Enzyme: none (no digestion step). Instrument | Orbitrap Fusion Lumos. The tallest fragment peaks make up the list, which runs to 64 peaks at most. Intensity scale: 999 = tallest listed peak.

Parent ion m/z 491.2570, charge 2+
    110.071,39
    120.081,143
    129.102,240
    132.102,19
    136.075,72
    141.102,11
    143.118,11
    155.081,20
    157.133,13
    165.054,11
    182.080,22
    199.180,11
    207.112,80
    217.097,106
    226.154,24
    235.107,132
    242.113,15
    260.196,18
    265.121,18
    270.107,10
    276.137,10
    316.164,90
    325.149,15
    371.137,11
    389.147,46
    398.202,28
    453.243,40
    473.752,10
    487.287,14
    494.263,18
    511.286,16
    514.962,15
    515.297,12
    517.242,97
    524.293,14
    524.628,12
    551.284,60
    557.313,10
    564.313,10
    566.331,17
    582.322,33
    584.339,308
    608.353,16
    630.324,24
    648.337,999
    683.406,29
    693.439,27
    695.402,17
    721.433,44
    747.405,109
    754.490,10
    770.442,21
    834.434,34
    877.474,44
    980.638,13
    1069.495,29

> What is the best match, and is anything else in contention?
FSVPGSM(+15.99)KL
Chance of being right: 0.99

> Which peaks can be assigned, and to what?
120.081 (Imm-F); 132.102 (y1); 155.081 (PG internal); 207.112 (a2); 217.097 (b2-H2O); 235.107 (b2); 242.113 (PGS internal); 260.196 (y2); 276.137 (M(+15.99)K internal); 316.164 (b3-H2O); 389.147 (PGSM(+15.99) internal); 487.287 (y5-CH4SO); 494.263 (y4); 517.242 (PGSM(+15.99)K internal); 551.284 (y5); 584.339 (y6-CH4SO); 630.324 (y6-H2O); 648.337 (y6); 683.406 (y7-CH4SO); 747.405 (y7); 770.442 (y8-CH4SO); 834.434 (y8)

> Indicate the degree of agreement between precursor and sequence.
The theoretical m/z is 491.2573, which gives an error of -0.7 ppm.